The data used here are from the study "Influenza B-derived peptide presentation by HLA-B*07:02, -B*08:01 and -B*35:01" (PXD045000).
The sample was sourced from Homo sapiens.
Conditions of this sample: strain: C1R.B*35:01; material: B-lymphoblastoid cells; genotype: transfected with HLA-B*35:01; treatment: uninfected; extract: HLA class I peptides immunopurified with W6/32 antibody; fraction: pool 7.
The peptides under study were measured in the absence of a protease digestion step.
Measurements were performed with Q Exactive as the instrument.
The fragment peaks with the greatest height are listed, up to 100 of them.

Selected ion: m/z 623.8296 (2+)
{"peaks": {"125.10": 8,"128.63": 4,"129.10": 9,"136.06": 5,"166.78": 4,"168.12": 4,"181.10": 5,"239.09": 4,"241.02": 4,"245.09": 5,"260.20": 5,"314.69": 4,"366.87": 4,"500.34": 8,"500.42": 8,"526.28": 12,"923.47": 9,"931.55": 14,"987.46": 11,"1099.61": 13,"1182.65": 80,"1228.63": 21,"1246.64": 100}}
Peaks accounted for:
m/z 181.10: b2-CH4SO
m/z 245.09: b2
m/z 260.20: y2
m/z 987.46: b8
m/z 1099.61: y9
m/z 1246.64: precursor
Rank 1: M[Oxidation]PAEEREKKL
Estimated confidence: 90%
Competing matches: none
Modified residues: oxidation on M1
Elemental formula: C52H91N15O18S
Theoretical neutral mass: 1245.6387 Da
Precursor mass error: +4.7 ppm
Explained intensity: 41%
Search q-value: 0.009
Neutral mass: 1245.645 Da
Order not shown by the fragments: A3-K8, K9-L10